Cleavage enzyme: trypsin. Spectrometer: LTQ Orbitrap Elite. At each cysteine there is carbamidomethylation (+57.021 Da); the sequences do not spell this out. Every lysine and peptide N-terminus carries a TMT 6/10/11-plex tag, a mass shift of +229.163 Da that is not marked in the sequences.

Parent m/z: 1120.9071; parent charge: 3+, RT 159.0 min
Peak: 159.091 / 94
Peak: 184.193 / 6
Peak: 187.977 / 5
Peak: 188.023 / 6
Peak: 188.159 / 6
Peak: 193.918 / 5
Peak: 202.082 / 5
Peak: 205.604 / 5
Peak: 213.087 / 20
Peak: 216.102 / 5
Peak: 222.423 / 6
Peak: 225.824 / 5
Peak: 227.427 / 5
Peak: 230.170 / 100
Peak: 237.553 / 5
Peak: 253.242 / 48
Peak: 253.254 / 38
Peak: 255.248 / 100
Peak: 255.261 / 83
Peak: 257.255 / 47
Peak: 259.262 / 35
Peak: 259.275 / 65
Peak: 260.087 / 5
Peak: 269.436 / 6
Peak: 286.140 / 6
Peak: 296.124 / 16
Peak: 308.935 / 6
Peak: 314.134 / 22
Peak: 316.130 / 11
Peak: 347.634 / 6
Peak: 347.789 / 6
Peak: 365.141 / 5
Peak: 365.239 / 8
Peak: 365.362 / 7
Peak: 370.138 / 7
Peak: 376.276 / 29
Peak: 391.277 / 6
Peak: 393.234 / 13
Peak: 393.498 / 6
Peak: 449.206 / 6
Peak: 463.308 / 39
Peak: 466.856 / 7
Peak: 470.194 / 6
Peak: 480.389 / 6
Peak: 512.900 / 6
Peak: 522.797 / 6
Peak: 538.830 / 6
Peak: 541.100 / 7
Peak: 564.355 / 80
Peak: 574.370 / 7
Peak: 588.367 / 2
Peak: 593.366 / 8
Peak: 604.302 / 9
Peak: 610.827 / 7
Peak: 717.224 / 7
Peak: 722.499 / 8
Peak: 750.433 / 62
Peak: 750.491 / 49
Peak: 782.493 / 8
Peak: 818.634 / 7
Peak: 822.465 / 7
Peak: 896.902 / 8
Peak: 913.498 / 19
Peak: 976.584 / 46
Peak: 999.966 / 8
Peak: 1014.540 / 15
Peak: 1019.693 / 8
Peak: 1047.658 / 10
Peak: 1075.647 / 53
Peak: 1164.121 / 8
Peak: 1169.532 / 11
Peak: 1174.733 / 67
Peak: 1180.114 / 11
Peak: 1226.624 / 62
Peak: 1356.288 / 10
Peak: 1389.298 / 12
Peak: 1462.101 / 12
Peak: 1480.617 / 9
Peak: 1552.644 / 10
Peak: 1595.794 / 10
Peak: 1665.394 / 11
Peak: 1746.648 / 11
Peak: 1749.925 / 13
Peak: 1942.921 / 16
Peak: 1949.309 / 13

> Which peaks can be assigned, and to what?
159.091	imm W
230.170	cleaved tag
260.087	internal-SDG
296.124	internal-PDT-H2O
314.134	internal-PDT
365.239	a(1)
376.276	y(1)
393.234	b(1)
463.308	y(2)
564.355	y(3)
722.499	a(2)
750.433	y(4)
750.491	b(2)
913.498	y(5)
976.584	b(4)
1014.540	y(6)
1047.658	a(5)
1075.647	b(5)
1174.733	b(6)
1226.624	y(8)

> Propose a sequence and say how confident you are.
- YKPEVVWSDGEWEAPDTYWTSK: near certain

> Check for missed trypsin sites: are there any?
No, none.

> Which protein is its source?
alpha-L-fucosidase (MGAL_10B077546, A0A8B6C5K4), residues 206 to 227; it is shared, with other genes numbering 1.

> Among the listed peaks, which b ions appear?
b1, b2, b4, b5 and b6.